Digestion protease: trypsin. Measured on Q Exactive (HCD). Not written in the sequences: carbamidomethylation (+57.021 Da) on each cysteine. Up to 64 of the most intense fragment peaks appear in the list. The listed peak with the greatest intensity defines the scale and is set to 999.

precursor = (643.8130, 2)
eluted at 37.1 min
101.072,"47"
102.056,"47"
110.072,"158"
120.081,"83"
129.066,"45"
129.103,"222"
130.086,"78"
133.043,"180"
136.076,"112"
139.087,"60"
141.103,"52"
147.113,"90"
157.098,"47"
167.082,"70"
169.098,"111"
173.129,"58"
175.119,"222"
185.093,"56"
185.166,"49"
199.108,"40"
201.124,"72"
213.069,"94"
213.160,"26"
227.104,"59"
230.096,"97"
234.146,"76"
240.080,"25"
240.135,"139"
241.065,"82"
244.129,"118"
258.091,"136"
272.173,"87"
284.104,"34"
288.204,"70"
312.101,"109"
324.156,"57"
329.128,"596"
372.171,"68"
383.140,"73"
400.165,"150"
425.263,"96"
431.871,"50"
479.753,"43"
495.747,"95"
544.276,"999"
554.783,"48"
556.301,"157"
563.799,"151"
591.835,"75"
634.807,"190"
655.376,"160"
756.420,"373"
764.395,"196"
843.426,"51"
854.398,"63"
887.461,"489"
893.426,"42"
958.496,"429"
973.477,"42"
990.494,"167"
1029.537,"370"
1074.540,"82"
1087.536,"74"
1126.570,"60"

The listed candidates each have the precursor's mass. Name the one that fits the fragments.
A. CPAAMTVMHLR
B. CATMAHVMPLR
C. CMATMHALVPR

Answer: A

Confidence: near certain, 99%
Labelled peaks: immonium H at 110.072 | a1 at 133.043 | internal PA-CO at 141.103 | internal PA at 169.098 | internal TV-CO at 173.129 | y1 at 175.119 | internal TV at 201.124 | a2 at 230.096 | b2-H2O at 240.080 | internal PAA at 240.135 | b2 at 258.091 | y2 at 288.204 | b3 at 329.128 | a4 at 372.171 | b4 at 400.165 | y3 at 425.263 | y8^2 at 479.753 | y4 at 556.301 | y10^2 at 563.799 | precursor-H2O^2 at 634.807 | y5 at 655.376 | y6 at 756.420 | y7 at 887.461 | y8 at 958.496 | y9 at 1029.537